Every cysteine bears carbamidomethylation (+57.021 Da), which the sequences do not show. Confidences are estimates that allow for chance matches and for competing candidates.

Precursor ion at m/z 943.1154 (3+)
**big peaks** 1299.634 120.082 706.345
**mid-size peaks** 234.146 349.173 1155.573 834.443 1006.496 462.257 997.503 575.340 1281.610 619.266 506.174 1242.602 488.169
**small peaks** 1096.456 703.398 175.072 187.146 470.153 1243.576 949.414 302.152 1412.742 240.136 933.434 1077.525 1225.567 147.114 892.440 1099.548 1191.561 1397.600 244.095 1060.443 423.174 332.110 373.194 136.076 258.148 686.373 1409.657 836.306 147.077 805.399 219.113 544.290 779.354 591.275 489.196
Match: SSSDEIGCLFFATIGSGTYMQLLDSK
Confidence in the match: 0.99
Modified residues: only the fixed ones | Monoisotopic mass: 2826.3092 Da | Precursor mass error: +5.4 ppm | Intensity explained: 71% | Cleavages seen: 16 of 25 | Precursor neutral mass: 2826.324 Da | Order not fixed by the main ion series: S3-E5, G7-C8, L9-F10, F11-I14, G17-T18
Ion assignments: 120.08 is imm F | 136.08 is imm Y | 147.08 is a_2 | 147.11 is y_1 | 175.07 is b_2 | 219.11 is int(FA) | 234.15 is y_2 | 244.10 is b_3-18 | 332.11 is int(SDE) | 349.17 is y_3 | 373.19 is int(MQL) | 423.17 is int(YMQ) | 462.26 is y_4 | 488.17 is b_5-18 | 506.17 is b_5 | 575.34 is y_5 | 619.27 is b_6 | 686.37 is y_6-17 | 703.40 is y_6 | 834.44 is y_7 | 836.31 is b_8 | 997.50 is y_8 | 1096.46 is b_10 | 1155.57 is y_10 | 1225.57 is y_11-17 | 1242.60 is y_11 | 1281.61 is y_12-18 | 1299.63 is y_12 | 1397.60 is b_13-18

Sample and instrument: Sampled organism(s): Arabidopsis thaliana. Conditions of this sample: strain: Col-0; genotype: wild type; material: seedlings (cotyledons); treatment: lincomycin; time: 6 days after sowing; extract: soluble protein fraction. Enzymatic digestion was performed using trypsin. Mass spectrometer: Q Exactive.